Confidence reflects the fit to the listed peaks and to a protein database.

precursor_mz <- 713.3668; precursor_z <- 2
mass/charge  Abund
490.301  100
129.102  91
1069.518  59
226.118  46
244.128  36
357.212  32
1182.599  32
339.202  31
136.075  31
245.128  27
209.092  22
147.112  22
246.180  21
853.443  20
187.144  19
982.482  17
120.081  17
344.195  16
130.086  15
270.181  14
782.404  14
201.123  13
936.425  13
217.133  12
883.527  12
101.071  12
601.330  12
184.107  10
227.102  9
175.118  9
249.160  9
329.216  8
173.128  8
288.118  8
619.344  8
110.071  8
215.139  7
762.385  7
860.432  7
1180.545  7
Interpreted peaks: 147.112 y1 +K, 246.180 y2 +V, 490.301 y4 +PF, 619.344 y5 +E, 782.404 y6 +Y, 853.443 y7 +A, 982.482 y8 +E, 1069.518 y9 +S, 1182.599 y10 +L, 244.128 b2 +DK, 357.212 b3 +L, 936.425 b8, 1180.545 b10 +PF, 129.102 y1-H2O, 130.086 y1-NH3, 601.330 y5-H2O, 226.118 b2-H2O, 227.102 b2-NH3, 339.202 b3-H2O, 329.216 a3, 173.128 LS-CO internal, 201.123 LS internal, 217.133 PF-CO internal, 245.128 PF internal, 288.118 SEA internal, 344.195 PFV internal, 120.081 immonium F, 136.075 immonium Y
Possible identities:
#1 DKLSEAYEPFVK (prob. 99%)
PTMs: none; Formula: C66H100N14O21; Precursor mass error: +0.2 ppm; Bonds covered: 9 of 11; Order not fixed by the main ion series: D1-K2, P9-F10

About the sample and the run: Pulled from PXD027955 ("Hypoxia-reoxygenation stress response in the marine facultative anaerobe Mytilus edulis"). Organism(s): Mytilus edulis. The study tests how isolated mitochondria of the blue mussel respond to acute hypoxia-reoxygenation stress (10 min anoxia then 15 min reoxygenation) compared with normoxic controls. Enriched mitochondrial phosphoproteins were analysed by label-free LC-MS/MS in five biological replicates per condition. The peptides come from proteins digested with trypsin. The data come from Q Exactive.